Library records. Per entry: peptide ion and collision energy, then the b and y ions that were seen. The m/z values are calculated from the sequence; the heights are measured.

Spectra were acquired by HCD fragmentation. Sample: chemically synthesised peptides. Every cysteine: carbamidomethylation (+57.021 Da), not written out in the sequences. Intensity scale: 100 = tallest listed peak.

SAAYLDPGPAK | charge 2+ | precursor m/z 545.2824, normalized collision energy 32
147.113=1 y1
159.076=36 b2
230.114=22 b3
315.203=8 y3
372.224=6 y4
393.177=3 b4
430.729=2 y8^2
469.277=100 y5
584.304=13 y6
697.388=18 y7
860.451=14 y8
931.488=14 y9

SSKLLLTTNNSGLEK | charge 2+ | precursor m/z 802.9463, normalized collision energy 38
147.113=19 y1
175.071=10 b2
276.155=15 y2
303.166=29 b3
389.239=8 y3
416.250=100 b4
446.261=33 y4
529.334=29 b5
533.293=39 y5
642.419=8 b6
647.336=26 y6
761.379=22 y7
862.427=32 y8
963.474=58 y9
1076.558=45 y10
1189.642=31 y11
1302.726=14 y12

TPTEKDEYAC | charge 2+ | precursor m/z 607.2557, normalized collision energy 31
179.048=100 y1
199.108=14 b2
250.086=40 y2
300.155=2 b3
413.149=3 y3
429.198=3 b4
482.717=4 b8^2
518.235=5 b9^2
556.732=32 y9^2
672.320=3 b6
785.313=7 y6
801.362=9 b7
914.356=8 y7
964.426=16 b8
1015.404=17 y8
1035.463=24 b9

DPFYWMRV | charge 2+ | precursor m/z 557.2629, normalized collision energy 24
213.087=27 b2
274.187=8 y2
360.155=51 b3
405.228=22 y3
451.223=19 y6^2
498.723=17 b7^2
499.749=25 y7^2
523.219=24 b4
591.307=100 y4
709.298=7 b5
754.370=89 y5
840.339=3 b6
901.439=52 y6

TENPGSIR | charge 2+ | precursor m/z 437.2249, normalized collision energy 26
175.119=4 y1
231.098=68 b2
265.158=14 y5^2
288.203=2 y2
322.180=17 y6^2
345.140=12 b3
375.235=3 y3
386.701=2 y7^2
432.257=10 y4
529.309=100 y5
643.352=96 y6
772.395=4 y7